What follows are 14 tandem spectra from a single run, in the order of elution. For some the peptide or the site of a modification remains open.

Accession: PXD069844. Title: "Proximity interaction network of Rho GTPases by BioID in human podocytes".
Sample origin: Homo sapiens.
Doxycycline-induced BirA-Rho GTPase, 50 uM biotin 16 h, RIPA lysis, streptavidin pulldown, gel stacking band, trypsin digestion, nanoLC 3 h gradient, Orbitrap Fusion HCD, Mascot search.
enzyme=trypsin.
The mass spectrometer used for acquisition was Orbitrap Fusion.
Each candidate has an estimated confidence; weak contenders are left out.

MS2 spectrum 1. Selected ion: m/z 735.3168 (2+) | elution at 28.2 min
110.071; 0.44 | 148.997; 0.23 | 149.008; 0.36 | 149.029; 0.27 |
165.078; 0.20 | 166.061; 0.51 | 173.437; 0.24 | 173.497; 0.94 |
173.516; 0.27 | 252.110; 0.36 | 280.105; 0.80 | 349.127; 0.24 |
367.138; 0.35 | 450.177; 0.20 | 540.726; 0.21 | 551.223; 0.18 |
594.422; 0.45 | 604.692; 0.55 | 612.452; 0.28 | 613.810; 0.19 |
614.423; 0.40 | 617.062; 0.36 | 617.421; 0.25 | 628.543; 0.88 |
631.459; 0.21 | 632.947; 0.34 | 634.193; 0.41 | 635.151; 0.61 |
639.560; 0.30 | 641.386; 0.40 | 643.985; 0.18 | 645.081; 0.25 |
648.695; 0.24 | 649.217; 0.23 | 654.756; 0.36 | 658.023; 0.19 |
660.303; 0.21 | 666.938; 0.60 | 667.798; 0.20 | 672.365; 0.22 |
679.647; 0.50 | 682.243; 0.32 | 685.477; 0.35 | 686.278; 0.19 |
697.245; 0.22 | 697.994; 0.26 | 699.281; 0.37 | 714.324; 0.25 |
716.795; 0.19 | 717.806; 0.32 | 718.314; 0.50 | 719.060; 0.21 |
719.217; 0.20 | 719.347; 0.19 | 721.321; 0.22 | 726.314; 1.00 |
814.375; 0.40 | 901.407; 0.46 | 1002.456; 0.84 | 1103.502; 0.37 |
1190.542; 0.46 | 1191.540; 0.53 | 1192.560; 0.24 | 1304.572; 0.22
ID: [+27.9949]-HNSTTSSTSSGGYR
Confidence in the match: 40%
Assigned peaks:
- y8, 814.38
- y9, 901.41
- y10, 1002.46
- y11, 1103.50
- y12, 1190.54
- y13, 1304.57
- b1, 166.06
- b2, 280.11
- b3, 367.14
- b3-H2O, 349.13
- b4-H2O, 450.18
- b5-H2O, 551.22
- a2, 252.11
- p-H2O 2+, 726.31
- imm. H, 110.07
- y12 iso1, 1191.54

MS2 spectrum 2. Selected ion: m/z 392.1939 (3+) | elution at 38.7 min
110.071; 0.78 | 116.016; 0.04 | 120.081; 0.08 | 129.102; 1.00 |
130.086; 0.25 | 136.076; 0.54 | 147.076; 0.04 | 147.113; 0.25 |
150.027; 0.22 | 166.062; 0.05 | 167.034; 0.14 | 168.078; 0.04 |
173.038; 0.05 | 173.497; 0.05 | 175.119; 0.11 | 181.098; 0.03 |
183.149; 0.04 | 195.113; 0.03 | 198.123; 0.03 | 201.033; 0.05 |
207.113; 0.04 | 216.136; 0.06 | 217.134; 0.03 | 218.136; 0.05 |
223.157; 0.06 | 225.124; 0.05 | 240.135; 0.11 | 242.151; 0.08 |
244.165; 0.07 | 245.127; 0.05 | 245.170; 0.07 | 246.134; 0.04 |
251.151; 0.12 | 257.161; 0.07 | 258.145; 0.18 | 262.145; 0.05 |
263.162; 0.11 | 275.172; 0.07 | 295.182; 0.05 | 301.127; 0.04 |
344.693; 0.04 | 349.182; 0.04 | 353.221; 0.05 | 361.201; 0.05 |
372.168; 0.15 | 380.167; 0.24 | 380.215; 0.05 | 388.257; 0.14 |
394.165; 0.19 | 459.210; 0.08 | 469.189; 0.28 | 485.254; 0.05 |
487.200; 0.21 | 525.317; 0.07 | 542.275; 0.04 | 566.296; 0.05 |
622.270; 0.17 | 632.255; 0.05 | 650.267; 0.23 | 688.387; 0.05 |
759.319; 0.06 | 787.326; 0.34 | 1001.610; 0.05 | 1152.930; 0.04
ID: C[+58.0055]GS[-18.0106]KAYHLQK
Confidence in the match: 80%
Assigned peaks:
- y1, 147.11
- y2, 275.17
- y3, 388.26
- y4, 525.32
- y4 2+, 263.16
- y5, 688.39
- y5 2+, 344.69
- y6 2+, 380.22
- b5, 487.20
- b6, 650.27
- b7, 787.33
- b7 2+, 394.17
- y1-H2O, 129.10
- y1-NH3, 130.09
- y2-H2O, 257.16
- y2-NH3, 258.15
- b2-H2O, 201.03
- b5-H2O, 469.19
- b6-H2O, 632.26
- a6, 622.27
- int. S[-18.0106]K, 198.12
- int. HL-CO, 223.16
- int. LQ, 242.15
- int. HL, 251.15
- int. AYH, 372.17
- int. AYHL, 485.25
- int. YHLQ, 542.28
- imm. H, 110.07
- imm. Y, 136.08

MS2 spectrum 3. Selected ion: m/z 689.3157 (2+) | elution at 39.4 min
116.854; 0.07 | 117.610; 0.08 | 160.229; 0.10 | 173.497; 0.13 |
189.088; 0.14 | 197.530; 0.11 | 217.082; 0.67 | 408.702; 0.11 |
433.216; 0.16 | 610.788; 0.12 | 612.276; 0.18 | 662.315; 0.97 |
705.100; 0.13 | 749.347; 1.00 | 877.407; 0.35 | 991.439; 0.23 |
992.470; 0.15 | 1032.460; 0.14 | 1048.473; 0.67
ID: SELGNQSPS[+27.9949]TSSR
Confidence in the match: 25%
Alternative assignments: SELGNQSPSTS[+27.9949]SR (confidence 25%); SELGNQSPSTSS[+27.9949]R (confidence 25%); SELGNQSPST[+27.9949]SSR (confidence 10%)
Source protein: Torsin-1A-interacting protein 1 (TOR1AIP1, Q5JTV8)
Assigned peaks under the best match:
- y6, 662.32
- y7, 749.35
- y8, 877.41
- y10, 1048.47
- b2, 217.08
- a2, 189.09

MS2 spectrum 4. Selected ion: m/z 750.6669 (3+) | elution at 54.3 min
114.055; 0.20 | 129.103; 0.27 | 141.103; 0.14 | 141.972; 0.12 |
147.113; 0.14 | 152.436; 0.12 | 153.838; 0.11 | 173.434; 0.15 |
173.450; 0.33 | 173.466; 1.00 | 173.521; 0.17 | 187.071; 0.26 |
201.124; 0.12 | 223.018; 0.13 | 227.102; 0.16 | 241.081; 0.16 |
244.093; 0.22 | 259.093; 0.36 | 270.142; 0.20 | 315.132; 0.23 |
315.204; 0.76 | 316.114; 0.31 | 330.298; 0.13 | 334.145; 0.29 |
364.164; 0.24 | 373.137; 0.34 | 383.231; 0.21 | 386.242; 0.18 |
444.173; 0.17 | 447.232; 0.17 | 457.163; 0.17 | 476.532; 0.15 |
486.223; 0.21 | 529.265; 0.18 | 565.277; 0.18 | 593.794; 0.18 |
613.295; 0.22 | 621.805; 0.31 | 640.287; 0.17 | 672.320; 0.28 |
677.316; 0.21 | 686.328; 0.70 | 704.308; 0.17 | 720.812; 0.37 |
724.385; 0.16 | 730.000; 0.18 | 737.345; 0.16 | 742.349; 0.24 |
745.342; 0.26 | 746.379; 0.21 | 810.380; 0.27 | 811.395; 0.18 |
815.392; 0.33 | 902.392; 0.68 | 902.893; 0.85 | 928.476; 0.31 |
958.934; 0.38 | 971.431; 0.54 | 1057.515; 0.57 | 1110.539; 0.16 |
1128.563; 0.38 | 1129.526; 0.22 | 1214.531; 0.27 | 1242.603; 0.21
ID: M[+15.9949]K[+58.0055]LPEHPEGGEPEDDEAPAK
Confidence in the match: 40%
Assigned peaks:
- y1, 147.11
- y3, 315.20
- y4, 386.24
- y7, 745.34
- y9, 971.43
- y9 2+, 486.22
- y12, 1214.53
- y14 2+, 720.81
- y17 2+, 902.39
- y18 2+, 958.93
- b2, 334.15
- b3, 447.23
- b6, 810.38
- b11 2+, 640.29
- y1-H2O, 129.10
- y2-NH3, 201.12
- y7-H2O 2+, 364.16
- b3-CH4SO, 383.23
- int. EGG, 244.09
- int. DEA, 316.11
- int. EGGE, 373.14
- y17 2+ iso1, 902.89

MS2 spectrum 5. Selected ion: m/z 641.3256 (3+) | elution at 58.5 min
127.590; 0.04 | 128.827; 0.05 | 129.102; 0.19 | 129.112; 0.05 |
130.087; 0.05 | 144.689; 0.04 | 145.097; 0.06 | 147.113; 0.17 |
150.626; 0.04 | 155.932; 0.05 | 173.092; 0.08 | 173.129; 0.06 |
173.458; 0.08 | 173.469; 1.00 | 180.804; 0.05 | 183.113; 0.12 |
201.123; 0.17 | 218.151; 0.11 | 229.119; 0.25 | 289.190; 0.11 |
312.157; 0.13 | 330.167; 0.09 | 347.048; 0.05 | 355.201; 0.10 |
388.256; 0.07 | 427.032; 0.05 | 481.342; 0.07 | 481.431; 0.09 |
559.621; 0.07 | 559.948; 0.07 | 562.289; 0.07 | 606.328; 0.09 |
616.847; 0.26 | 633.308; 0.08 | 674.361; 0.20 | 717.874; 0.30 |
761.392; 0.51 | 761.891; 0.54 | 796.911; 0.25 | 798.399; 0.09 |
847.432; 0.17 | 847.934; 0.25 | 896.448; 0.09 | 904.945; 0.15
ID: LDTASSN[+0.9840]GYQRPGSVVAAK
Confidence in the match: 95%
Matched intensity: 62% | Source protein: Rho GTPase-activating protein 42 (ARHGAP42, A6NI28)
Assigned peaks:
- y1, 147.11
- y2, 218.15
- y3, 289.19
- y3 2+, 145.10
- y4, 388.26
- y12 2+, 616.85
- y13 2+, 674.36
- y14 2+, 717.87
- y15 2+, 761.39
- y16 2+, 796.91
- y17 2+, 847.43
- y18 2+, 904.95
- b2, 229.12
- b3, 330.17
- y1-H2O, 129.10
- y1-NH3, 130.09
- b3-H2O, 312.16
- a2, 201.12
- int. TA, 173.09
- y15 2+ iso1, 761.89
- y17 2+ iso1, 847.93

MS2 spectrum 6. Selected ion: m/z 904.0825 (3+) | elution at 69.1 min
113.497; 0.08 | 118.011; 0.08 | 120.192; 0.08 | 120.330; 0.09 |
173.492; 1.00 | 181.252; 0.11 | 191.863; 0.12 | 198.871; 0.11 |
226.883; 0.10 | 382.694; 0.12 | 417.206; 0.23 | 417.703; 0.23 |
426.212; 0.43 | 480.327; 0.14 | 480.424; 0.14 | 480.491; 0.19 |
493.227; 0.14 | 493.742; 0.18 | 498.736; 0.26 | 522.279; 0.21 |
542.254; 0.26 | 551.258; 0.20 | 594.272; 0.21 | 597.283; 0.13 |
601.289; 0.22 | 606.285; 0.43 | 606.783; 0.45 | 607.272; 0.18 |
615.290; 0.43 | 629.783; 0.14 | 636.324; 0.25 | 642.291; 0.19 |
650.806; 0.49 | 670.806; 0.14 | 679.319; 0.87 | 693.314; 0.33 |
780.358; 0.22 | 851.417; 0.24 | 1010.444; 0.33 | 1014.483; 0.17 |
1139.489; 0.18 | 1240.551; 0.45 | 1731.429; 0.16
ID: RVEHNQSYSQAGITETEWTS[+27.9949]GSSK
Confidence in the match: 30%
Alternative assignments: RVEHNQSYSQAGITETEWTSGS[+27.9949]SK (confidence 30%); RVEHNQSYSQAGITETEWTSGSS[+27.9949]K (confidence 30%)
Source protein: Lamina-associated polypeptide 2, isoforms beta/gamma (TMPO, P42167)
Assigned peaks under the best match:
- y5, 493.23
- y6, 594.27
- y7, 780.36
- y9, 1010.44
- y10, 1139.49
- y11, 1240.55
- b4, 522.28
- b5, 636.32
- b6 2+, 382.69
- b7, 851.42
- b7 2+, 426.21
- b8, 1014.48
- b9 2+, 551.26
- b10 2+, 615.29
- b11 2+, 650.81
- b12 2+, 679.32
- b7-H2O 2+, 417.21
- b7-NH3 2+, 417.70
- b8-H2O 2+, 498.74
- b9-H2O 2+, 542.25
- b10-H2O 2+, 606.29
- b10-NH3 2+, 606.78
- b11-NH3 2+, 642.29
- b12-NH3 2+, 670.81

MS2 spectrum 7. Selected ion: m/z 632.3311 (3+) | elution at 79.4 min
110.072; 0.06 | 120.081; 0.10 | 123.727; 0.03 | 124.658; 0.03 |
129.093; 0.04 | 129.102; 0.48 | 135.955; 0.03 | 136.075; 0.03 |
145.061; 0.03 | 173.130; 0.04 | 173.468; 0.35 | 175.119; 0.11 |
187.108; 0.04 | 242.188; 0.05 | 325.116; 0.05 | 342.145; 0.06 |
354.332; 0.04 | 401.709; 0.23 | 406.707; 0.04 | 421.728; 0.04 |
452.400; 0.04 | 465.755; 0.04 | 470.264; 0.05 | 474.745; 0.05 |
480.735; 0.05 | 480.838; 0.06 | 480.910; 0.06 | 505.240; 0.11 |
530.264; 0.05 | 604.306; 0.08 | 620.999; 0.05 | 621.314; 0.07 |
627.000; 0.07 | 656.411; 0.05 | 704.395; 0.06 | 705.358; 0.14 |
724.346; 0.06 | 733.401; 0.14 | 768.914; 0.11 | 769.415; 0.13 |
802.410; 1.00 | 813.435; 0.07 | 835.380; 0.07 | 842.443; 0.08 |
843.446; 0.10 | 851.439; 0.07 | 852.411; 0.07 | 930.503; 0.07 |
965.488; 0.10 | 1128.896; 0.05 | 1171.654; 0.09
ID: no confident match

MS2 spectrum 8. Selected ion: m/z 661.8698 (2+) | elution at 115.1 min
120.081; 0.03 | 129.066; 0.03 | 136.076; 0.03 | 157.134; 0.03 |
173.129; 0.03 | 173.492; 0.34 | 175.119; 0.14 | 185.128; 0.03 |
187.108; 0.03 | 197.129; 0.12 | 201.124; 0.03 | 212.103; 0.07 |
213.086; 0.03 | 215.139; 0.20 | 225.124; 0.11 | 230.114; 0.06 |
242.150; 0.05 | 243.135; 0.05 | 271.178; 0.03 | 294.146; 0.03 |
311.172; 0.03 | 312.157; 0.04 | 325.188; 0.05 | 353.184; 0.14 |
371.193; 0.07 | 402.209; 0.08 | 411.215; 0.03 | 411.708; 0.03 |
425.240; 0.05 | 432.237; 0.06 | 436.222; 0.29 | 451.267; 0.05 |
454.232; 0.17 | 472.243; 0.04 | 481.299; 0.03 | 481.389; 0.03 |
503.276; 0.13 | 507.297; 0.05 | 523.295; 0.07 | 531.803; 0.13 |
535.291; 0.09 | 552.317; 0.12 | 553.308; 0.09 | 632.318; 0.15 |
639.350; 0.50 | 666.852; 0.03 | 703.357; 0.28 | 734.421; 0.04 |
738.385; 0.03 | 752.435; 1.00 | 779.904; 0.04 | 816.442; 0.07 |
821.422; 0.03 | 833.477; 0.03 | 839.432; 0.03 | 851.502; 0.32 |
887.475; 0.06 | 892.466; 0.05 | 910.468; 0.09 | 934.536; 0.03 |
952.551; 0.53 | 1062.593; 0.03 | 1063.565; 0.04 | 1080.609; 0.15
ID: ELQTVLSTYLR
Confidence in the match: 99%
Matched intensity: 62% | Source protein: Rho guanine nucleotide exchange factor 7 (ARHGEF7, Q14155)
Assigned peaks:
- y1, 175.12
- y3, 451.27
- y4, 552.32
- y5, 639.35
- y6, 752.44
- y7, 851.50
- y8, 952.55
- y9, 1080.61
- b2, 243.14
- b3, 371.19
- b4, 472.24
- y2-NH3, 271.18
- y4-NH3, 535.29
- y5-H2O 2+, 311.17
- y6-H2O, 734.42
- y8-H2O, 934.54
- y9-H2O, 1062.59
- y9-H2O 2+, 531.80
- b2-H2O, 225.12
- b3-H2O, 353.18
- b4-H2O, 454.23
- a2, 215.14
- int. TV-CO, 173.13
- int. TV, 201.12
- int. QT-H2O, 212.10
- int. QT, 230.11
- int. LQ, 242.15
- imm. Y, 136.08

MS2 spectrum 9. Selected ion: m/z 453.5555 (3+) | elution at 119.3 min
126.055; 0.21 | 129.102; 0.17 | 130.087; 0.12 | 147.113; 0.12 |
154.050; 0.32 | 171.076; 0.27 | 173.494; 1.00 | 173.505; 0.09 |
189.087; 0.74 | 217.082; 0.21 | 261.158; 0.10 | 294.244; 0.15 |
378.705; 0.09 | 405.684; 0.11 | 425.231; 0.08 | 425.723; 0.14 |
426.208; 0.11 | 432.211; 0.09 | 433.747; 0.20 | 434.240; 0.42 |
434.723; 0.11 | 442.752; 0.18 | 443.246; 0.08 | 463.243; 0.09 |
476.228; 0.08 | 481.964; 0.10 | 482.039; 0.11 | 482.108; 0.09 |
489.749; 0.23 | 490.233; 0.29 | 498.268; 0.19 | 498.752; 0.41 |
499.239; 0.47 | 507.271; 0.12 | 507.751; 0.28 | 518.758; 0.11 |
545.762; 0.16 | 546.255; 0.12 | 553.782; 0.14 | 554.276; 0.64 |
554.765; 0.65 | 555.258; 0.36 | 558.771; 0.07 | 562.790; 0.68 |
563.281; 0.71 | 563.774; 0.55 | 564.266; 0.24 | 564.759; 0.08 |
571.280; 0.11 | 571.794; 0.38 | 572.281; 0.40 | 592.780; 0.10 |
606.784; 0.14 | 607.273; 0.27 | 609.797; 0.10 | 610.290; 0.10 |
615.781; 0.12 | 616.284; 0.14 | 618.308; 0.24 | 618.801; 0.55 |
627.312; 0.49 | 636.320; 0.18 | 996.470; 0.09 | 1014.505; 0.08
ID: SEEELLVIFNK, carrying a calcium ion in place of two protons (+37.947 Da) at an undetermined site
Confidence in the match: 55%
Assigned peaks:
- y1, 147.11
- y2, 261.16
- y8 2+, 507.27
- y9 2+, 571.79
- y10 2+, 636.32
- b2, 217.08
- y1-H2O, 129.10
- y1-NH3, 130.09
- y8-H2O 2+, 498.27
- y8-NH3 2+, 498.75
- y9-H2O 2+, 562.79
- y9-NH3 2+, 563.28
- y10-H2O 2+, 627.31
- a2, 189.09

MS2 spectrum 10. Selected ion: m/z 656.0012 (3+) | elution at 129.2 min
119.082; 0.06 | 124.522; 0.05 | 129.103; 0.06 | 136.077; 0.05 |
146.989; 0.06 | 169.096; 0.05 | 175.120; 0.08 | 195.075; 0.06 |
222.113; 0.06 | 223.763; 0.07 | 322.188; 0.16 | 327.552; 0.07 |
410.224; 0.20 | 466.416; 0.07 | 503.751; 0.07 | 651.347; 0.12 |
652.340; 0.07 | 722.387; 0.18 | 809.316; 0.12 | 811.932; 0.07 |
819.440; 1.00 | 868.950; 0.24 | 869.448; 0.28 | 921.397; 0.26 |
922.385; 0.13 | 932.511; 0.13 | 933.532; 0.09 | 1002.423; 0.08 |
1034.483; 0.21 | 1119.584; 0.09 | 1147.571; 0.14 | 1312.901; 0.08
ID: TQDASGPELILPASIEFR with a sodium ion in place of a proton (+21.982 Da) (unlocalised)
Confidence in the match: 40%
Assigned peaks:
- y1, 175.12
- y2, 322.19
- y5, 651.35
- y6, 722.39
- y7, 819.44
- y7 2+, 410.22
- y16 2+, 868.95
- b9, 921.40
- b10, 1034.48
- b11, 1147.57
- y16 2+ iso1, 869.45

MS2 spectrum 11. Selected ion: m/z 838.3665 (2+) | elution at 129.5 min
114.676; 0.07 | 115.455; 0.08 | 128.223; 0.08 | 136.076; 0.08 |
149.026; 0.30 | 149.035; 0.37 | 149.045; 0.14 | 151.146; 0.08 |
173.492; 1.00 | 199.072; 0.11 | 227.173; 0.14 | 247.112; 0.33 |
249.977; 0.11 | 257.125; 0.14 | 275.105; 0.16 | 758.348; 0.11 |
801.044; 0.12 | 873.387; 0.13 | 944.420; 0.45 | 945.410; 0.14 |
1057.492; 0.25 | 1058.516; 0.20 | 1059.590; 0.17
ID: C[+58.0055]LSEQIADAYS[+27.9949]SFR
Confidence in the match: 20%
Alternative assignments: C[+58.0055]LSEQIADAYSS[+27.9949]FR (confidence 20%)
Assigned peaks under the best match:
- y6, 758.35
- y7, 873.39
- y8, 944.42
- y9, 1057.49
- b2, 275.11
- a2, 247.11
- imm. Y, 136.08

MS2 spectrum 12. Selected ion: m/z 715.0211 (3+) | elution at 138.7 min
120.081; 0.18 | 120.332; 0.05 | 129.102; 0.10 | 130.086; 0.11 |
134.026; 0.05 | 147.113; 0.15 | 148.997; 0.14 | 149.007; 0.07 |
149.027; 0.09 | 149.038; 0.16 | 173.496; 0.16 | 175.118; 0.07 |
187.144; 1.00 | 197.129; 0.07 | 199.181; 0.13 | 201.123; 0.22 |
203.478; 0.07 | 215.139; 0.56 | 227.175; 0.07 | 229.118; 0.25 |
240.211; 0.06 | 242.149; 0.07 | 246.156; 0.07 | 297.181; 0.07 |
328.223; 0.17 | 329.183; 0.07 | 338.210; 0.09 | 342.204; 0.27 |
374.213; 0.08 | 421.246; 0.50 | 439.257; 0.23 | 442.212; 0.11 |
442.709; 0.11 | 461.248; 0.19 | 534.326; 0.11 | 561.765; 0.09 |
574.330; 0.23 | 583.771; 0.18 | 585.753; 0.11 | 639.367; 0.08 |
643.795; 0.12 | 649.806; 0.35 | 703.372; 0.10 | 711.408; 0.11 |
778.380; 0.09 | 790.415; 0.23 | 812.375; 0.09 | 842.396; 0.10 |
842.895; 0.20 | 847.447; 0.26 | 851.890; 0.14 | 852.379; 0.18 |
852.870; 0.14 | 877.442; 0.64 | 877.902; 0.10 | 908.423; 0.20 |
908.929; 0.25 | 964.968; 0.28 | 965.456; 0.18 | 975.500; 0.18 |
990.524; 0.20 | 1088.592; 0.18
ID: TILLSTTDPADFAVAEALEK with a calcium ion in place of two protons (+37.947 Da); the site is not settled
Confidence in the match: 40%
Assigned peaks:
- y1, 147.11
- y12 2+, 649.81
- y16 2+, 851.89
- y17 2+, 908.42
- y18 2+, 964.97
- b2, 215.14
- b3, 328.22
- y1-H2O, 129.10
- y1-NH3, 130.09
- b2-H2O, 197.13
- a2, 187.14
- int. AVA, 242.15
- imm. F, 120.08
- y17 2+ iso1, 908.93

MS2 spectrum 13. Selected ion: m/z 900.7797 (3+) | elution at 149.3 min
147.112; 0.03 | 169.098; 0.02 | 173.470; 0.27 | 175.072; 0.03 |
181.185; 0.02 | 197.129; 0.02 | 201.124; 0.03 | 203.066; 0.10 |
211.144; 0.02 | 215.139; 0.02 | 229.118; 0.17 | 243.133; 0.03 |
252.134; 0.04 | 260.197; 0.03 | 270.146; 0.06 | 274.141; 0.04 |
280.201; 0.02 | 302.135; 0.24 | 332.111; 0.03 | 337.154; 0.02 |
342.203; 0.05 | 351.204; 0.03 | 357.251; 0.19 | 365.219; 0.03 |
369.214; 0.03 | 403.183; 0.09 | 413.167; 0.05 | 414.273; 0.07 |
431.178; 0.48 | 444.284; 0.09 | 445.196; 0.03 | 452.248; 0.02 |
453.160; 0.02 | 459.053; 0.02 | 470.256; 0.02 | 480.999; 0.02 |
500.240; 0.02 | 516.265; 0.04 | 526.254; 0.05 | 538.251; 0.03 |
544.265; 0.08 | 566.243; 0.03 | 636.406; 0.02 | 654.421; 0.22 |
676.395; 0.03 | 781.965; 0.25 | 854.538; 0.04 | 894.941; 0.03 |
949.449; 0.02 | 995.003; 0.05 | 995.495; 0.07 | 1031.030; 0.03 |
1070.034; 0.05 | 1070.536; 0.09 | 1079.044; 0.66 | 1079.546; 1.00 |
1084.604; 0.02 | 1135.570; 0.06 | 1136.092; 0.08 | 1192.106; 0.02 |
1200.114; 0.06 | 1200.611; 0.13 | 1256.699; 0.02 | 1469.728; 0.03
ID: SDVEIPATVTAFSFEDDTVPLSPLK with a sodium ion in place of a proton (+21.982 Da); the site is not settled
Confidence in the match: 90%
Source protein: Gamma-adducin (ADD3, Q9UEY8)
Assigned peaks:
- y1, 147.11
- y2, 260.20
- y3, 357.25
- y4, 444.28
- y6, 654.42
- y8, 854.54
- y10, 1084.60
- y13, 1469.73
- y16 2+, 894.94
- y18 2+, 995.00
- y20 2+, 1079.04
- y21 2+, 1135.57
- y22 2+, 1200.11
- b2, 203.07
- b3, 302.14
- b4, 431.18
- b5, 544.27
- y6-H2O, 636.41
- y20-H2O 2+, 1070.03
- y20-NH3 2+, 1070.54
- b4-H2O, 413.17
- b5-H2O, 526.25
- b10-H2O, 995.50
- a2, 175.07
- a3, 274.14
- a4, 403.18
- a5, 516.27
- int. PA, 169.10
- int. VP, 197.13
- int. TV, 201.12
- int. IP, 211.14
- int. EI-CO, 215.14
- int. VE, 229.12
- int. EI, 243.13
- int. PAT-H2O, 252.13
- int. PAT, 270.15
- int. DDT, 332.11
- int. VEI, 342.20
- int. PATV, 369.21
- y20 2+ iso1, 1079.55
- y22 2+ iso1, 1200.61

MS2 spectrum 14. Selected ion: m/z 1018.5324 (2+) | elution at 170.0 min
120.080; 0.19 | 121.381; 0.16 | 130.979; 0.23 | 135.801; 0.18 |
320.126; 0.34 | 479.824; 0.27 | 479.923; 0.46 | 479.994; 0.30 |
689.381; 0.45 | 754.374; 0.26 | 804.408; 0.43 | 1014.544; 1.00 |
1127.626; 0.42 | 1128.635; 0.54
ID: FDGIFESLLPIN[+0.9840]GLLSGDK
Confidence in the match: 90%
Matched intensity: 65% | Source protein: Epidermal growth factor receptor substrate 15-like 1 (EPS15L1, Q9UBC2)
Assigned peaks:
- y7, 689.38
- y8, 804.41
- y10, 1014.54
- y11, 1127.63
- b3, 320.13
- imm. F, 120.08
- y11 iso1, 1128.64